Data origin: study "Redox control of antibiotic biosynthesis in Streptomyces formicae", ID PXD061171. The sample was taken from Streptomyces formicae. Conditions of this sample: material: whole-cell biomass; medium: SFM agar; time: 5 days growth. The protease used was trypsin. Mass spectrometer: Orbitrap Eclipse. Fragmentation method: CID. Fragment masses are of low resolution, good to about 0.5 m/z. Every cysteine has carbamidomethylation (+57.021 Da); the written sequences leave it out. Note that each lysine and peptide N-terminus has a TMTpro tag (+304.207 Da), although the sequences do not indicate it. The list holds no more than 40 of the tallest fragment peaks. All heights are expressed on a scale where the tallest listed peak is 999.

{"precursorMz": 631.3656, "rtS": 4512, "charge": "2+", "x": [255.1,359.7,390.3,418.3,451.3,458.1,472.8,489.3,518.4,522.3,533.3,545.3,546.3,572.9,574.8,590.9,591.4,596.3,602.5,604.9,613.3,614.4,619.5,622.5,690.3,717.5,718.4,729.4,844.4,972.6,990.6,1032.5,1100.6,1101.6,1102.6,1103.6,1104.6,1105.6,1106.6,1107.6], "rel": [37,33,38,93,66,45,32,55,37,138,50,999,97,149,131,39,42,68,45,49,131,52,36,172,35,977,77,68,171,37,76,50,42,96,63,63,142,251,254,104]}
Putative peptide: IAIDSWPR (confidence 99%)
Error: +1.2 ppm
Bonds covered: 6 of 7
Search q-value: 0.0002
Measured neutral mass: 1260.717 Da
Interpreted peaks: 545.3 is y4 | 717.5 is b4 | 622.5 is prec-H2O²⁺ | 844.4 is y7 | 546.3 is y4 iso1 | 418.3 is b1 | 718.4 is b4 iso1 | 990.6 is b6 | 489.3 is b2 | 458.1 is y3 | 602.5 is b3 | 390.3 is a1 | 255.1 is y2-NH3 | 972.6 is b6-H2O